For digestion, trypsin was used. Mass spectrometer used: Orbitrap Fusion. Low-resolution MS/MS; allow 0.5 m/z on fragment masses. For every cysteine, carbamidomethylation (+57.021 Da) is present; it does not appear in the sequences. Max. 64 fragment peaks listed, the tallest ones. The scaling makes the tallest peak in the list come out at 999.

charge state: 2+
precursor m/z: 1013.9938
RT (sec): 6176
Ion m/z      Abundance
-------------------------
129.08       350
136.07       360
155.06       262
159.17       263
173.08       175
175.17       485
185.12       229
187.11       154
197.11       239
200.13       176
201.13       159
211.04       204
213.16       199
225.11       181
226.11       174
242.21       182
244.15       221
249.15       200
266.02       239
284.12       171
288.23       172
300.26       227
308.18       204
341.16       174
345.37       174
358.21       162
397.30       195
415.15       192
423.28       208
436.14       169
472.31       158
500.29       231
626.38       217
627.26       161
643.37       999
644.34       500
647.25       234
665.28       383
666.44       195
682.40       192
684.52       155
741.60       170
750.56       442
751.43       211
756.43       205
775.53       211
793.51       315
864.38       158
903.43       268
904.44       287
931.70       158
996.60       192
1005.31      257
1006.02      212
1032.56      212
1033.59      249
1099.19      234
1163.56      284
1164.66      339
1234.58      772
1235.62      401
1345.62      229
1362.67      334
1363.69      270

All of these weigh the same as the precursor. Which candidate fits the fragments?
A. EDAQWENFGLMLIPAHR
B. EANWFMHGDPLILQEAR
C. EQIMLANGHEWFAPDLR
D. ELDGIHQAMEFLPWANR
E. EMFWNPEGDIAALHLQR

Candidate D: ELDGIHQAMEFLPWANR. Count of matched b and y ions: 1 for A, 2 for B, 5 for C, 15 for D and 2 for E.

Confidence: high, 99%
Explained peaks:
643.37	y5
1234.58	y10
644.34	y5 13C
175.17	y1
750.56	y12^2
1235.62	y10 13C
665.28	b6
1362.67	y11
793.51	b7
1163.56	y9
1363.69	y11 13C
903.43	y7
159.17	Imm-W
647.25	b6-H2O
500.29	a5
1345.62	y11-NH3
626.38	y5-NH3
1032.56	y8
756.43	y6
666.44	b6 13C
415.15	b4
225.11	b2-H2O
741.60	b13^2 or y12-H2O^2
358.21	b3
864.38	b8